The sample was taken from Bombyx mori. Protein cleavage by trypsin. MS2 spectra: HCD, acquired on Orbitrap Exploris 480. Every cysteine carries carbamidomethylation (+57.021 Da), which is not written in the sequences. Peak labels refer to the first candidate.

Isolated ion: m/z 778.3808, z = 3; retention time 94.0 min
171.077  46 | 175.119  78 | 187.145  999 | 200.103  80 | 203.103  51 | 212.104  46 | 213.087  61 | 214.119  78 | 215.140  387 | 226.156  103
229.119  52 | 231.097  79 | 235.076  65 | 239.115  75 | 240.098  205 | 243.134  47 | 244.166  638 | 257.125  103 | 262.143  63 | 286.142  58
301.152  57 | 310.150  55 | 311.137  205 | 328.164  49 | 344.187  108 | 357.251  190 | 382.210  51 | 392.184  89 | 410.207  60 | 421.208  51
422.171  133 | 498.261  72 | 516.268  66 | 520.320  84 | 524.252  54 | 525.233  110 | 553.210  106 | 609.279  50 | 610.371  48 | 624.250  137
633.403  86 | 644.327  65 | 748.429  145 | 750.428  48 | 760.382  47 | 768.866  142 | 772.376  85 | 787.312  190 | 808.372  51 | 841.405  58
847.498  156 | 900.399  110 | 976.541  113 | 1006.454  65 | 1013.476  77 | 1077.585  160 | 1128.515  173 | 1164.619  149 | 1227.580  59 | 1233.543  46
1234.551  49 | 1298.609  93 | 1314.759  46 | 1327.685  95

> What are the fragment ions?
187.145: a2; 200.103: int(AQ); 203.103: int(ET-CO); 213.087: int(ET-H2O); 215.140: b2; 226.156: y2-H2O; 229.119: int(EV); 231.097: int(ET); 235.076: int(SM(ox)); 243.134: int(LE); 244.166: y2; 257.125: int(QQ); 301.152: int(TAQ); 328.164: int(AQQ); 344.187: b3; 357.251: y3; 392.184: int(DLY); 498.261: b5-H2O; 516.268: b5; 520.320: y4; 633.403: y5; 644.327: b6; 748.429: y6; 841.405: b8-H2O; 847.498: y7; 976.541: y8; 1006.454: b9; 1077.585: y9; 1164.619: y10; 1327.685: y11

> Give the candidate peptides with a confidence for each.
TLETAQQSM(ox)YSTEVDLYLPK
Confidence: secure

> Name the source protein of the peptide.
Antichymotrypsin-2 (P80034), residues 254 to 273; the same sequence is also encoded elsewhere (other genes: 5).